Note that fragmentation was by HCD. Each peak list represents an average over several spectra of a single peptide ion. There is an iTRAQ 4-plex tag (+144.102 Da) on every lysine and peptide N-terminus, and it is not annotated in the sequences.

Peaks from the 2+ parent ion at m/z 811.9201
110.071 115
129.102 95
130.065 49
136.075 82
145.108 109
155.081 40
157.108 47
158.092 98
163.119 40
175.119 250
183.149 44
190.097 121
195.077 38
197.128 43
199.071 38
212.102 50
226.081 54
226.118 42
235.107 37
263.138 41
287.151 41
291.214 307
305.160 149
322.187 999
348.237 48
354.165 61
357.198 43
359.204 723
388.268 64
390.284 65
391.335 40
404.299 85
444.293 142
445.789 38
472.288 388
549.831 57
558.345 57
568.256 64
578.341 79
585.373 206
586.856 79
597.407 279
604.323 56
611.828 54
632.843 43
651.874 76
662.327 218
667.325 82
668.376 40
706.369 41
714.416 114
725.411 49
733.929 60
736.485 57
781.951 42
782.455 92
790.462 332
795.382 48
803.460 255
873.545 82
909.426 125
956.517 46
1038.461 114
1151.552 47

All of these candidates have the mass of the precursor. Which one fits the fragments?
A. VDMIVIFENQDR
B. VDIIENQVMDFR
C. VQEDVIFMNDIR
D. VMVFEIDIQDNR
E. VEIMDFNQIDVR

The peptide is VDIIENQVMDFR (B). Matched b and y ions per candidate: 3 for A, 13 for B, 2 for C, 1 for D and 1 for E.

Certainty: 99%
Interpreted peaks: tag ion at 145.108; y1-18 at 157.108; y1-17 at 158.092; y1 at 175.119; y2-17 at 305.160; y2 at 322.187; b2 at 359.204; a3 at 444.293; b3 at 472.288; y4 at 568.256; b4 at 585.373; y5 at 667.325; b5 at 714.416; y6 at 795.382; y7 at 909.426; b7 at 956.517; y8 at 1038.461; y9 at 1151.552